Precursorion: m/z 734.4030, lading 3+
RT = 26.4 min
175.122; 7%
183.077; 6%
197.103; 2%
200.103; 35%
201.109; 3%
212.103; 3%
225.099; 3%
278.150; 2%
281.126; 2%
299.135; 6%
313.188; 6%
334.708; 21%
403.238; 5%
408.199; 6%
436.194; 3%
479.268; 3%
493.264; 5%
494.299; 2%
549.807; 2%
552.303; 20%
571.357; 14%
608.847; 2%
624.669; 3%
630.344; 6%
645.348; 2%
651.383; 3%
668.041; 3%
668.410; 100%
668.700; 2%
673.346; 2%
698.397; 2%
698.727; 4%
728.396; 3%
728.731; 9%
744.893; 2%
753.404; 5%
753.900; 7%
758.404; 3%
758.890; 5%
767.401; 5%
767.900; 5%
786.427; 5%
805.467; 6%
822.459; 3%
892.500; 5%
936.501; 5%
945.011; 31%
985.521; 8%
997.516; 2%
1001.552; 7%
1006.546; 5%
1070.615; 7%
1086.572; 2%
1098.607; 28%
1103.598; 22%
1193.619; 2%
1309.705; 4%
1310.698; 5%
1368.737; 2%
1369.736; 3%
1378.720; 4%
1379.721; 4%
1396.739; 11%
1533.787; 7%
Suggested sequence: AQIPQRQYLPNSHPPTVVR (99%)
Modifications: none | Formula: C98H157N31O27 | Precursor mass error: +0.3 ppm | Protein's organism: Homo sapiens | Observed mass: 2200.187 Da | Residues whose order the peaks leave open: A1-Q2, P4-Q7, P15-V18
Fragment assignments: 175.122 y1, 183.077 b2-NH3, 197.103 int SH-CO, 200.103 b2, 201.109 b2 isotope, 212.103 int PN, 225.099 int SH, 281.126 int PNS-H2O, 299.135 int PNS, 313.188 b3, 334.708 y6 2+, 403.238 y7 2+, 436.194 int PNSH, 493.264 b8 2+, 494.299 int PPTVV, 549.807 b9 2+, 552.303 y10 2+, 571.357 y5, 608.847 y11 2+, 630.344 y16 3+, 651.383 y6-NH3, 668.041 y17 3+, 668.410 y6, 673.346 int PQRQY, 728.396 precursor-H2O 3+, 728.731 precursor-NH3 3+, 758.890 b13-NH3 2+, 767.401 b13 2+, 767.900 b13 2+ isotope, 786.427 int PQRQYL, 805.467 y7, 822.459 b7, 892.500 y8, 936.501 y16-NH3 2+, 945.011 y16 2+, 985.521 b8, 1001.552 y17 2+, 1006.546 y9, 1070.615 a9, 1086.572 y10-NH3, 1098.607 b9, 1103.598 y10, 1309.705 b11, 1310.698 b11 isotope, 1368.737 a12, 1369.736 a12 isotope, 1378.720 b12-H2O, 1379.721 b12-H2O isotope, 1396.739 b12, 1533.787 b13

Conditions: The sample derives from Homo sapiens. Sample conditions: material: breast milk. Note that fragmentation was by HCD.